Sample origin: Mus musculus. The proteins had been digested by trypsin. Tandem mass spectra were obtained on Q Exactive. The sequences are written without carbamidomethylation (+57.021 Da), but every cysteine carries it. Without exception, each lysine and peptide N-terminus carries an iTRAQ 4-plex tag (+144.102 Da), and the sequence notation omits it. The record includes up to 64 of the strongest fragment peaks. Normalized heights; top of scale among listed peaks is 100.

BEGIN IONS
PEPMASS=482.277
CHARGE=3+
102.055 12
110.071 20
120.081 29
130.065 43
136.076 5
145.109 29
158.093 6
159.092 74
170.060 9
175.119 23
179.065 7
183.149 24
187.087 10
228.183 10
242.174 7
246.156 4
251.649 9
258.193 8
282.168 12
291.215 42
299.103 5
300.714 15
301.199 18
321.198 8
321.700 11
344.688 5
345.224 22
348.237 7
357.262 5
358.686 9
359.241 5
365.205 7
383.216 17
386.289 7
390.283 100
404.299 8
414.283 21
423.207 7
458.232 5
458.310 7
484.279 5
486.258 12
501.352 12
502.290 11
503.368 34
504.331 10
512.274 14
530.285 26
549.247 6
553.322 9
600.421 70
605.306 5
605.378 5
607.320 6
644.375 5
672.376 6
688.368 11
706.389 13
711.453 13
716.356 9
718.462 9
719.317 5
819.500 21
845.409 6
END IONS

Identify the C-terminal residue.
Valine, written V.

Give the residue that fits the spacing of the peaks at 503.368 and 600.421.
They sit 97.053 apart, and that matches proline (P) (residue mass 97.053).

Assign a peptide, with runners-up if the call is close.
1. HTFWEPIKV 0.99

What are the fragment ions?
102.055 -> imm. E, 110.071 -> imm. H, 120.081 -> imm. F, 145.109 -> cleaved tag, 159.092 -> imm. W, 282.168 -> b1, 300.714 -> y4²⁺, 358.686 -> b4²⁺, 365.205 -> b2-H2O, 383.216 -> b2, 386.289 -> internal IK, 390.283 -> y2, 423.207 -> b5²⁺, 502.290 -> a3, 503.368 -> y3, 512.274 -> b3-H2O, 530.285 -> b3, 600.421 -> y4, 711.453 -> y5-H2O, 845.409 -> b5

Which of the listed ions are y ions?
y2, y3 and y4.

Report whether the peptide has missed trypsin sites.
1, namely after K8.

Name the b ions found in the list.
b1, b2, b3, b4 and b5.